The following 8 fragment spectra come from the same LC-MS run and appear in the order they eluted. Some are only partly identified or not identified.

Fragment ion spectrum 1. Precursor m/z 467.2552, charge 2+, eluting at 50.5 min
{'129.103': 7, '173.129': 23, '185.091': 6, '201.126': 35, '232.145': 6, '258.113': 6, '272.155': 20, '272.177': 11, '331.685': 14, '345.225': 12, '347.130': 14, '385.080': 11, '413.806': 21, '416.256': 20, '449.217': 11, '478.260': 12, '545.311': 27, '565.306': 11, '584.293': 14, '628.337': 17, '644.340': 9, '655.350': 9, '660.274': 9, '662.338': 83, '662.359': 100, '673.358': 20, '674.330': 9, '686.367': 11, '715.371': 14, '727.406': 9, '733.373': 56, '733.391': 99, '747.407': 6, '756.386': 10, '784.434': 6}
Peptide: SLAPSFSPK
How sure: more likely than not
Fragment ions: 129.103 y1-H2O, 173.129 a2, 201.126 b2, 272.155 b3, 331.685 y6(2+), 478.260 y4, 565.306 y5, 644.340 y6-H2O, 662.359 y6, 715.371 y7-H2O, 733.391 y7

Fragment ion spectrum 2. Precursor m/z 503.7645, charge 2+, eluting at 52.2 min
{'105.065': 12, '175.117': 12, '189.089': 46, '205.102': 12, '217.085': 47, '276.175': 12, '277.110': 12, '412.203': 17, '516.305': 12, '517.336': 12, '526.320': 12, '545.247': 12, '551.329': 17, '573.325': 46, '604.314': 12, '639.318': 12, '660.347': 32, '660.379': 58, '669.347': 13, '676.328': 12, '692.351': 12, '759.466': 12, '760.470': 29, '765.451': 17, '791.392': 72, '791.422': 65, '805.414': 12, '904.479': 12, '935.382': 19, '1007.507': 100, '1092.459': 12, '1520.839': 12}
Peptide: unidentified

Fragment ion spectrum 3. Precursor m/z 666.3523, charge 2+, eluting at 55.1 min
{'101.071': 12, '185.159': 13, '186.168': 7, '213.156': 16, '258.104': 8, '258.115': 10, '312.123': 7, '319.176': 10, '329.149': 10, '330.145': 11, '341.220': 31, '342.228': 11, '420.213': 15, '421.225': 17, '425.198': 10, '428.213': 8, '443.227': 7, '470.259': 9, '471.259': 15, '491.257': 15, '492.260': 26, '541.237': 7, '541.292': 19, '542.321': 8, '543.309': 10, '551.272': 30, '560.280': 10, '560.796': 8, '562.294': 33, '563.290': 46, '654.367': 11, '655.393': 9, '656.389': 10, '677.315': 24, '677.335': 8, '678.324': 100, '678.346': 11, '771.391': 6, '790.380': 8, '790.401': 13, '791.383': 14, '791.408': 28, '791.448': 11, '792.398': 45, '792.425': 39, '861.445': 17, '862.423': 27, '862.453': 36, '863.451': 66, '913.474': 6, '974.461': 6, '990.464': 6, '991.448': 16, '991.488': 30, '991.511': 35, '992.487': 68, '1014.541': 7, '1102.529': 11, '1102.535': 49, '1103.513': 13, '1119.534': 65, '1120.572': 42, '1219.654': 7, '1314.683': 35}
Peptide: no peptide assigned
Some peaks fit a peptide that may have been co-isolated: IVQEALDAATGSR, 2+, precursor 665.85. Ions: 341.220 b3, 470.259 b4, 491.257 y5, 562.294 y6, 790.401 y8, 861.445 y9

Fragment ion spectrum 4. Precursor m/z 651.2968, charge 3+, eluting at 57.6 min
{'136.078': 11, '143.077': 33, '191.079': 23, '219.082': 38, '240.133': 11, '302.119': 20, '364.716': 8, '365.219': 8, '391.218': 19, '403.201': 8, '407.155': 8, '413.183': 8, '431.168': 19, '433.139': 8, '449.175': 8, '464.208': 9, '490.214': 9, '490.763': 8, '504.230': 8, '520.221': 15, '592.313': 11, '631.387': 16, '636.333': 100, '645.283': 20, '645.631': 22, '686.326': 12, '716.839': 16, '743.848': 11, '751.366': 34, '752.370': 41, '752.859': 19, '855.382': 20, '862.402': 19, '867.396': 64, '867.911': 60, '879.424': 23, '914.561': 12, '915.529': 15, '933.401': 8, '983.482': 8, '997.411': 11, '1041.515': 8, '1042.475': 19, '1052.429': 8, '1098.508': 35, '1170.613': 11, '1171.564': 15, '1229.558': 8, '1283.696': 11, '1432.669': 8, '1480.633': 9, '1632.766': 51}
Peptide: SMTEAFNKYQDPTYQK with an M+1 precursor
How sure: highly likely
Fragment ions: 136.078 imm. Y, 219.082 b2, 302.119 b3-H2O, 407.155 int(YQD), 449.175 b4, 636.333 y5, 645.283 p-NH3(3+), 751.366 y6, 752.370 y6 iso1, 862.402 y7-NH3, 879.424 y7, 1042.475 y8

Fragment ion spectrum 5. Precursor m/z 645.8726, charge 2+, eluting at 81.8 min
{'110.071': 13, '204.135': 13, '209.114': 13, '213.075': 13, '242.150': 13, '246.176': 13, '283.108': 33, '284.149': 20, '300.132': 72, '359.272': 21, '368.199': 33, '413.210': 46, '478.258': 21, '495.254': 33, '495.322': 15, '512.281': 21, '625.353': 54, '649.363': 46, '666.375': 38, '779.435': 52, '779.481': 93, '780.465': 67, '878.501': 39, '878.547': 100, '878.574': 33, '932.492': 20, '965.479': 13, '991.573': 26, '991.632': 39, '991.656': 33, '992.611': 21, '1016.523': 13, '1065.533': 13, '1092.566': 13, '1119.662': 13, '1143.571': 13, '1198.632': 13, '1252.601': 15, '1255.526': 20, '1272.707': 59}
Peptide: not identified

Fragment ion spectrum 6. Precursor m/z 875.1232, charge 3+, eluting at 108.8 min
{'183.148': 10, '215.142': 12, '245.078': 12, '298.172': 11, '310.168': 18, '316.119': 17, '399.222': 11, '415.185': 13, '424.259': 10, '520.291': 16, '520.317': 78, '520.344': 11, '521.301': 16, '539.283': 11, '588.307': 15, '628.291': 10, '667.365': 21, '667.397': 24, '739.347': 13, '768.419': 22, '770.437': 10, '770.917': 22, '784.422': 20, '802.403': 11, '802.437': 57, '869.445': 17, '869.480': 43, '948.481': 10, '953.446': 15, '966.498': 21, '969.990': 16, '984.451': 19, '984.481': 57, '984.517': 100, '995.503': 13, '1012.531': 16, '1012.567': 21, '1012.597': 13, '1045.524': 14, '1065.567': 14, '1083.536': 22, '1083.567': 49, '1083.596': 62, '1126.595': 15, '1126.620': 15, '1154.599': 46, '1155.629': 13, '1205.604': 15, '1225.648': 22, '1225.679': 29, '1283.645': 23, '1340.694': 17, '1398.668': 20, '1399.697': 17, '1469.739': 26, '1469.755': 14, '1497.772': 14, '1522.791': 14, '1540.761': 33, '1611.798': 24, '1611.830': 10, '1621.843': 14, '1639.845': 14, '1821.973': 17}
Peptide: no confident match

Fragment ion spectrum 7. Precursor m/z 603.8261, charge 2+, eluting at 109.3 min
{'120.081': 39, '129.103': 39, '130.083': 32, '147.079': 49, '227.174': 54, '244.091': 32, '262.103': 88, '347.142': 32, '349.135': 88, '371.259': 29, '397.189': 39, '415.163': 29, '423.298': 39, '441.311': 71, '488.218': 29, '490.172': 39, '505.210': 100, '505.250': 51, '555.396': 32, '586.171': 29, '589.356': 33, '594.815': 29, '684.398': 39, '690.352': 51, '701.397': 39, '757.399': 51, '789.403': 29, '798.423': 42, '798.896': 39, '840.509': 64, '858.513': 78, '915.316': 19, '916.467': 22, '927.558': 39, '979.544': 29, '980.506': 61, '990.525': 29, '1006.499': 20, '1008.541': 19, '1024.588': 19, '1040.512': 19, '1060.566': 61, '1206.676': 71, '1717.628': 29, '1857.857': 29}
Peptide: not identified

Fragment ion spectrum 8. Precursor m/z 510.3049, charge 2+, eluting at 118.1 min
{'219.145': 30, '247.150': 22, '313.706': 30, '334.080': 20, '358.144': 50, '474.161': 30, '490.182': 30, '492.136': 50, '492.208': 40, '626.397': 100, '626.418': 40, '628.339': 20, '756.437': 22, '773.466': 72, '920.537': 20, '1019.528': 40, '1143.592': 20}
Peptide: VFFPLLGAR
How sure: more likely than not
Fragment ions: 219.145 a2, 313.706 y6(2+), 626.397 y6, 756.437 b7-H2O, 773.466 y7, 920.537 y8

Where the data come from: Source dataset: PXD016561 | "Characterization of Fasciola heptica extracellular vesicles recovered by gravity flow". Taxonomy: Fasciola hepatica. Experimental condition: material: extracellular vesicles from excretory-secretory products; time: adult stage, 5 h culture; extract: gravity flow dialysis isolation. The protease used was trypsin.